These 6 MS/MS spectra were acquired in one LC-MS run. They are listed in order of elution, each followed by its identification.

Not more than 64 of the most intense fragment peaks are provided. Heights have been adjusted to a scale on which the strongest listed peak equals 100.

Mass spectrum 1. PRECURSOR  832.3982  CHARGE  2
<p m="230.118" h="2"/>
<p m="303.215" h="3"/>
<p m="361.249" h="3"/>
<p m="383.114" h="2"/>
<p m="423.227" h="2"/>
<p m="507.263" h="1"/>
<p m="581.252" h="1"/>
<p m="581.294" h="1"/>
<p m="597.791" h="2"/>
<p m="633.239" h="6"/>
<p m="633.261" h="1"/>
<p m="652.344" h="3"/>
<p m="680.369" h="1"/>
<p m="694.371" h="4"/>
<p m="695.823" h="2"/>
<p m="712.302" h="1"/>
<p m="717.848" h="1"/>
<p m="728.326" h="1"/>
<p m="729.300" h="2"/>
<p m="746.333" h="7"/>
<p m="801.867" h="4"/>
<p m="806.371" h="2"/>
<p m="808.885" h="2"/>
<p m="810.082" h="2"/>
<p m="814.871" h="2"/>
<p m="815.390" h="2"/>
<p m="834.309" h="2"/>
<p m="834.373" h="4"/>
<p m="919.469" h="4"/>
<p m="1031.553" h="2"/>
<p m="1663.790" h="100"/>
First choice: TQDSSNISHIGTFEK
Assignment confidence: 90%
Could also be: n/a
Fragment assignments: b2 at 230.118; y3 at 423.227; y5 at 581.294; b6 at 633.239; y6 at 694.371; y13²⁺ at 717.848; b7-H2O at 728.326; b7-NH3 at 729.300; b7 at 746.333; y9 at 1031.553; prec at 1663.790

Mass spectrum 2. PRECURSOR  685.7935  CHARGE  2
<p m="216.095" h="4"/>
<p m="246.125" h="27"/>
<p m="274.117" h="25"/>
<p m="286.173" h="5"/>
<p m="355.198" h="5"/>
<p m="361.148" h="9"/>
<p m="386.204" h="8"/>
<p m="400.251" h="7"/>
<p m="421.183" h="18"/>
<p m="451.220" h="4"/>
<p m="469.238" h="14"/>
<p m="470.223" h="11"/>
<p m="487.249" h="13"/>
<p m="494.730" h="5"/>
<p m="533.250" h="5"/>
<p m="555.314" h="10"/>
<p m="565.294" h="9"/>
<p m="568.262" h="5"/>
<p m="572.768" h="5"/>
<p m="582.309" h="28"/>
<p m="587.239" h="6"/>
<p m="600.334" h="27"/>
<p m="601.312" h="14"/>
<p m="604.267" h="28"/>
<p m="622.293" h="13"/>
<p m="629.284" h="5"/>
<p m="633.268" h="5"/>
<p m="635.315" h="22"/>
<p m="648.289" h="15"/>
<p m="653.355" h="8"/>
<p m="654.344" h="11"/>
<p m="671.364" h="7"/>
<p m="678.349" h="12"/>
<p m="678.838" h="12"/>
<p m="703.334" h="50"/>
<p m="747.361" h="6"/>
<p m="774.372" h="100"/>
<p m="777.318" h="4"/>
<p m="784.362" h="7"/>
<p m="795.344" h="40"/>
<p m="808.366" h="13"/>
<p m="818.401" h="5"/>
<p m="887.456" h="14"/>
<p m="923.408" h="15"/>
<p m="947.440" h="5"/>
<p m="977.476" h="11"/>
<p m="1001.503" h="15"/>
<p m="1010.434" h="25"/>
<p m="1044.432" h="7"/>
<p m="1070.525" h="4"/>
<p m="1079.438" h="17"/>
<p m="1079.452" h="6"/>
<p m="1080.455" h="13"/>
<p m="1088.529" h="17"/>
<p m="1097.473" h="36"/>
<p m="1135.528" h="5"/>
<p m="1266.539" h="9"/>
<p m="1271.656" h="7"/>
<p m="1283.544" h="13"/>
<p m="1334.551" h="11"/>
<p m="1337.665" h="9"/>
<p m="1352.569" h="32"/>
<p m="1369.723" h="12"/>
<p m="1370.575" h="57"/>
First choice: SWSSQC[Carbamidomethyl]TLMDR
Assignment confidence: 99%
Could also be: n/a
Fragment assignments: a2 at 246.125; b2 at 274.117; b3 at 361.148; y3 at 421.183; y10-H2O²⁺ at 633.268; y5 at 635.315; y6 at 795.344; y7 at 923.408; y8 at 1010.434; y9-H2O at 1079.452; y9 at 1097.473; y10 at 1283.544; prec at 1370.575

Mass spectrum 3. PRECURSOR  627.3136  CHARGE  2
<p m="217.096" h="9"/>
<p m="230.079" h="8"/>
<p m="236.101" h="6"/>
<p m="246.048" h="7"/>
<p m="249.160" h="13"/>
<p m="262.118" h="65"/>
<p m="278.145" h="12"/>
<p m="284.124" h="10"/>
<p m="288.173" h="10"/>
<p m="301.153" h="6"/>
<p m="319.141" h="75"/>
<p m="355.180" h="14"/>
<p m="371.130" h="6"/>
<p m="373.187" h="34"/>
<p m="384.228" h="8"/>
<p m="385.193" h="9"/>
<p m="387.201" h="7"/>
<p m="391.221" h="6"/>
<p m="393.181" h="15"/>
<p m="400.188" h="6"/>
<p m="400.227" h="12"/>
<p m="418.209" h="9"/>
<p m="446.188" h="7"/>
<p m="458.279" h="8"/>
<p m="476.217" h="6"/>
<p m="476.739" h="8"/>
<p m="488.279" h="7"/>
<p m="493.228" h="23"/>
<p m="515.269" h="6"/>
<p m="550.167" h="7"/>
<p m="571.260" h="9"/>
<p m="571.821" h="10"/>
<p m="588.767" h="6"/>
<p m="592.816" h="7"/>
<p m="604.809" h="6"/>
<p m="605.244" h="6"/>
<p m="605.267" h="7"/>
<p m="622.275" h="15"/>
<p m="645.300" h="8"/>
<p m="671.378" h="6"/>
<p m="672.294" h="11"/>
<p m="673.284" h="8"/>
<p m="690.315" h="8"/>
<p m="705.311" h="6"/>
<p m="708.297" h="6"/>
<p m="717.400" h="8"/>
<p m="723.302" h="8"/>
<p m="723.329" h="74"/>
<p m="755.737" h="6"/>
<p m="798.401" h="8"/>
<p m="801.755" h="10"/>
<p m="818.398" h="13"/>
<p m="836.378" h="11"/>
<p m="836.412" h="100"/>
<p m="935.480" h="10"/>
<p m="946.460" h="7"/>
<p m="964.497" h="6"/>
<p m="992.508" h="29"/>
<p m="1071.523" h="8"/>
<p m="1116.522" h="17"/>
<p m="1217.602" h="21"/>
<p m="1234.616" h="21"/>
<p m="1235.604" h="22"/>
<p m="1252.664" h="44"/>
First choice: FNGVLTQTDMK
Assignment confidence: 99%
Could also be: n/a
Fragment assignments: b2 at 262.118; b3 at 319.141; y3 at 393.181; b4 at 418.209; int. TQTD at 446.188; y4-H2O at 476.217; y5-NH3 at 605.267; y5 at 622.275; y6-H2O at 705.311; y6 at 723.329; y7-H2O at 818.398; y7 at 836.412; y8 at 935.480; y9 at 992.508

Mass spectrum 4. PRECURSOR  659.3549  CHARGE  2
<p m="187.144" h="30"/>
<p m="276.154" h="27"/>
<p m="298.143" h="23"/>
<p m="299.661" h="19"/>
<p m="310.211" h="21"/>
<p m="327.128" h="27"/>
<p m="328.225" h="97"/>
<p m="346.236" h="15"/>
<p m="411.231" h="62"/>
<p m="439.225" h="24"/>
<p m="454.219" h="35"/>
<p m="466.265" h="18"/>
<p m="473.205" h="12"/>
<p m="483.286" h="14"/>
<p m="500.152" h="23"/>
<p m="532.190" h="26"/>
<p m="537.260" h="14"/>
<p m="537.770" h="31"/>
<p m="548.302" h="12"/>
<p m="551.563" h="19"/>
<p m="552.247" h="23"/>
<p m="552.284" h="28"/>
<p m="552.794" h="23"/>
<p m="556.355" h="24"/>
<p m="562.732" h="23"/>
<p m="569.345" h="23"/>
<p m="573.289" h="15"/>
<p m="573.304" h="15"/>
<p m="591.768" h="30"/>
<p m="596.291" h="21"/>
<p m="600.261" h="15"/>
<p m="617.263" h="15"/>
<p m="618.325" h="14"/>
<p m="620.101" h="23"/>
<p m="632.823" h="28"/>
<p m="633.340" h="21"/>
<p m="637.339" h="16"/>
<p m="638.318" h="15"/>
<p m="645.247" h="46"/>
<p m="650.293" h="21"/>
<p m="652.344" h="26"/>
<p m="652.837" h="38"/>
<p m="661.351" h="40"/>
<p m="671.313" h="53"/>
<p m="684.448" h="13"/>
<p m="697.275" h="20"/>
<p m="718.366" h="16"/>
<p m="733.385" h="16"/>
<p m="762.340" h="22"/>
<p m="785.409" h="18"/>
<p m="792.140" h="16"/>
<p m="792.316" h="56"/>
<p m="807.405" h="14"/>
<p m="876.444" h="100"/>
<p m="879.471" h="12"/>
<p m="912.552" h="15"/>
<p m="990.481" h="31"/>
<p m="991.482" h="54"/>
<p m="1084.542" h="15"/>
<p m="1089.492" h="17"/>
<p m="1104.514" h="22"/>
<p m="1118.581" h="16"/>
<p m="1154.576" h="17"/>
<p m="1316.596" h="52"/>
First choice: TLLNPNEIFEK
Assignment confidence: 90%
Could also be: n/a
Fragment assignments: a2 at 187.144; y2 at 276.154; b3-H2O at 310.211; b3 at 328.225; int. LNPN at 439.225; y9²⁺ at 552.284; y7 at 876.444; y8 at 990.481; b10-NH3 at 1154.576

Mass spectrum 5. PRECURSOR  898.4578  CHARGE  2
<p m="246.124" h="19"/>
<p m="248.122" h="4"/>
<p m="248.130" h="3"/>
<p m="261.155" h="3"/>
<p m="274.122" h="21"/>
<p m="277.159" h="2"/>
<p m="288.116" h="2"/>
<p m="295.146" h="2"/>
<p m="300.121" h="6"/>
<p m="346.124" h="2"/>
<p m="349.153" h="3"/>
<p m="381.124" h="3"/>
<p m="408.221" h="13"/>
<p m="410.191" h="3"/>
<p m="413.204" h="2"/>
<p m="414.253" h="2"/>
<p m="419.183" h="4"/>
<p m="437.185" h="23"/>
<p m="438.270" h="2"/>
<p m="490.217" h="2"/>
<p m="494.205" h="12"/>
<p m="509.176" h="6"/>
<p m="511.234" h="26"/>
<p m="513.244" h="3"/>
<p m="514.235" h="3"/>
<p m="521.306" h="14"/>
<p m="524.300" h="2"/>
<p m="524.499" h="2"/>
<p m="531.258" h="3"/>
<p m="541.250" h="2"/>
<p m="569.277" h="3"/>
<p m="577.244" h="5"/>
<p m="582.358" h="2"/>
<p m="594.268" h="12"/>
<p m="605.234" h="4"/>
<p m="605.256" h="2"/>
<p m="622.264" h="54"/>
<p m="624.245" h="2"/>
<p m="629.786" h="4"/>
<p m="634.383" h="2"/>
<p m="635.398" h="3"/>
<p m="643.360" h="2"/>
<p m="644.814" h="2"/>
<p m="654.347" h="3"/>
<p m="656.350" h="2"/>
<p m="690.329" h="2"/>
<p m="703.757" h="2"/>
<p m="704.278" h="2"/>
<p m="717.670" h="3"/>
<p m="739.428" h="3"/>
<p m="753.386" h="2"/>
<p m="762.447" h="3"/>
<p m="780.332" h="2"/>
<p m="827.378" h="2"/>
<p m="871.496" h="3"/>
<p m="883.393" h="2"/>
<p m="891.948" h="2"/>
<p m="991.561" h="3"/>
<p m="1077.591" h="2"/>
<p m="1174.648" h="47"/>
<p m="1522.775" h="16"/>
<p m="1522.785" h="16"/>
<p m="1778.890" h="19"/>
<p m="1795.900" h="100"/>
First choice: C[Carbamidomethyl]IYGQPSDIQILFNK
Assignment confidence: 99%
Could also be: n/a
Fragment assignments: a2 at 246.124; y2 at 261.155; b2 at 274.122; int. YGQ at 349.153; y3 at 408.221; int. PSDI at 413.204; b3 at 437.185; y7²⁺ at 438.270; b4 at 494.205; y4 at 521.306; a5 at 594.268; b5-NH3 at 605.234; b5 at 622.264; y5 at 634.383; int. PSDIQI at 654.347; y13-NH3²⁺ at 753.386; y6 at 762.447; y9 at 1077.591; y10 at 1174.648; y13 at 1522.785; prec at 1795.900

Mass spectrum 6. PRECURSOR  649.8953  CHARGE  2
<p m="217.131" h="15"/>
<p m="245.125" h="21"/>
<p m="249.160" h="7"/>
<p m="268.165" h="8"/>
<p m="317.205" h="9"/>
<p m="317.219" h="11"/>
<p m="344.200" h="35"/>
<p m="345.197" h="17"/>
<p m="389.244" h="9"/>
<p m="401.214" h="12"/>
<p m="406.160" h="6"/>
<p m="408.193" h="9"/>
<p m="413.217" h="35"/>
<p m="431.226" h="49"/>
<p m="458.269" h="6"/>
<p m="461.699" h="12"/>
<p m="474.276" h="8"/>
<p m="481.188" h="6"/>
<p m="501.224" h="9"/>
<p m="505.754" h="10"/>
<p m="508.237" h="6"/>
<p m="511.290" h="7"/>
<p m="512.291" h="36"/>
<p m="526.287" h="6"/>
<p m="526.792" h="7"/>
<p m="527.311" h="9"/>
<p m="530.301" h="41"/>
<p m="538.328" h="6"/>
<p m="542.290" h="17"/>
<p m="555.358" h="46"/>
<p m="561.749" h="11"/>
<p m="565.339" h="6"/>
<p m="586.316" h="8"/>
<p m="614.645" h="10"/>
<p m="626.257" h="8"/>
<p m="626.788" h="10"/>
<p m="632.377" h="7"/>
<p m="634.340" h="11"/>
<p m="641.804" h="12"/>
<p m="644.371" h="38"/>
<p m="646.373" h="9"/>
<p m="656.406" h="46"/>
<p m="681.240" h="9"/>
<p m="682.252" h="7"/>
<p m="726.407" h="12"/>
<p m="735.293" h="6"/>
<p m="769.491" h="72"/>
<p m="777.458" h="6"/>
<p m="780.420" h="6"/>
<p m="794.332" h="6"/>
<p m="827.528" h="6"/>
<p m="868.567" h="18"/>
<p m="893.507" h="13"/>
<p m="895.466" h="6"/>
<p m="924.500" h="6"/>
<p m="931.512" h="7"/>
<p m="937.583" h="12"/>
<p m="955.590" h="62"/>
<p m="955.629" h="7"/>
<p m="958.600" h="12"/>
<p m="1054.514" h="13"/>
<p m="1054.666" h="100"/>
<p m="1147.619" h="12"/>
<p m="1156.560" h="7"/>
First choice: PFVSVITGPLIR
Assignment confidence: 90%
Could also be: n/a
Fragment assignments: a2 at 217.131; b2 at 245.125; int. GPL at 268.165; b3 at 344.200; b4-H2O at 413.217; b4 at 431.226; b5-H2O at 512.291; b5 at 530.301; y5-NH3 at 538.328; y5 at 555.358; y6 at 656.406; b7-H2O at 726.407; y7 at 769.491; y8 at 868.567; y9-H2O at 937.583; y9 at 955.590; y10 at 1054.666

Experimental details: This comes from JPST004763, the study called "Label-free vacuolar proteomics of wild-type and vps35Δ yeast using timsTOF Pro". Species: Saccharomyces cerevisiae. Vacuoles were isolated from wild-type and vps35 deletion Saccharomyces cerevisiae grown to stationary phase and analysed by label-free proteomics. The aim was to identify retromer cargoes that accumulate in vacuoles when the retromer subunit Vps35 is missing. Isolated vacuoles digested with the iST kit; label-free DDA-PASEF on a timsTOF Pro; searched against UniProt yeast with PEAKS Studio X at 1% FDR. Sample details: strain: BY4741; material: isolated vacuoles; genotype: vps35 deletion; time: stationary phase. Digestion was done with trypsin. The peptides were measured on timsTOF Pro.